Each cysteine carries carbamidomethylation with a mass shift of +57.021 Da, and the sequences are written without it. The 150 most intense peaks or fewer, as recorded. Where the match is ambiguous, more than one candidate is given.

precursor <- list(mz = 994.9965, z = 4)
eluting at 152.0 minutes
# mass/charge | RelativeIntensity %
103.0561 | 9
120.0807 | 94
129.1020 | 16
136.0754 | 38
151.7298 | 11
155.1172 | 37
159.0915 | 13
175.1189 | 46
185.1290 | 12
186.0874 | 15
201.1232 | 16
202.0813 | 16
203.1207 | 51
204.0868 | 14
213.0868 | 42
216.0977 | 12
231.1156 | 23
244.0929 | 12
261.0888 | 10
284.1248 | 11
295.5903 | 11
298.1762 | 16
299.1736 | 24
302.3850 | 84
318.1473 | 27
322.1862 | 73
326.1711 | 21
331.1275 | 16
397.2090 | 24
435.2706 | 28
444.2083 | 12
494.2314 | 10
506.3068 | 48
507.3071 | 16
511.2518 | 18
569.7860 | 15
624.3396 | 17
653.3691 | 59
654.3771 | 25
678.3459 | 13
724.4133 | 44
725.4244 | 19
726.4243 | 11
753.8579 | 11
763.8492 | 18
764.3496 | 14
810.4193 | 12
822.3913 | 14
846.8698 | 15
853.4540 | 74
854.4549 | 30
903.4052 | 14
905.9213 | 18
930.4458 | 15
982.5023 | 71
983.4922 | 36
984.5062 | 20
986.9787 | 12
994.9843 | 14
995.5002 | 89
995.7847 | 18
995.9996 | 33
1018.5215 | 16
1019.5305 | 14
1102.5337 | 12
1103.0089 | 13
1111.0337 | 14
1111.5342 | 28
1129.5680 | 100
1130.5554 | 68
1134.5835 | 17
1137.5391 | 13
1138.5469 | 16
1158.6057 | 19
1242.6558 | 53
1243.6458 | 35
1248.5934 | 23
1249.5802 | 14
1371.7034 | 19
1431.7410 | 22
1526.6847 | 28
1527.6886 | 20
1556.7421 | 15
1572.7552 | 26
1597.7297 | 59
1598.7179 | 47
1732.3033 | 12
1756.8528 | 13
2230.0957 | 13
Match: VMEYINRLDNYDAPDIANIAISNELFEEAFAIFR (prob. 99%)
Modified residues: none | Formula: C180H270N44O56S | Precursor error: +5.4 ppm | Backbone bonds with an ion: 17 of 33 | Order not fixed by the main ion series: V1-M2, E3-N10, Y11-D12, P14-I19, A20-I21, S22-N23
Explained peaks: 1129.5680 y9, 120.0807 imm(F), 853.4540 y7, 322.1862 y2, 982.5023 y8, 1130.5554 y9 M+1, 653.3691 y5, 1597.7297 b13, 1242.6558 y10, 203.1207 a2, 506.3068 y4, 1598.7179 b13 M+1, 175.1189 y1, 724.4133 y6, 213.0868 internal PD, 136.0754 imm(Y), 983.4922 y17-18^2+, 1243.6458 y10 M+1, 854.4549 y7 M+1, 1111.5342 b19^2+ M+1, 1526.6847 b12, 435.2706 y3, 1572.7552 y13, 654.3771 y5 M+1, 299.1736 internal IAN, 397.2090 internal APDI, 1248.5934 b10, 231.1156 b2, 326.1711 internal PDI, 1527.6886 b12 M+1, 1371.7034 y11, 725.4244 y6 M+1, 511.2518 internal PDIAN, 763.8492 b12^2+, 624.3396 internal PDIANI, 201.1232 internal IS, 507.3071 y4 M+1, 331.1275 internal SNE, 202.0813 internal SN, 186.0874 internal AN, 994.9843 precursor^4+, 764.3496 b12^2+ M+1, 1111.0337 b19^2+, 1249.5802 b10 M+1, 1137.5391 b20-18^2+, 444.2083 internal ISNE, 244.0929 internal NE, 1102.5337 b19-17^2+, 216.0977 internal NE-28, 185.1290 internal IA, 284.1248 internal DAP, 726.4243 y6 M+2, 261.0888 internal ME

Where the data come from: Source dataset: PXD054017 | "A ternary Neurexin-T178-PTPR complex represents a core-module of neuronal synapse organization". The study covers Mus musculus and Rattus norvegicus. Experimental condition: material: brain membrane fraction; treatment: none (input membranes); method: Q Exactive HF-X, HCD top25. The protein sample was treated with trypsin for digestion. The spectra were recorded with HCD fragmentation.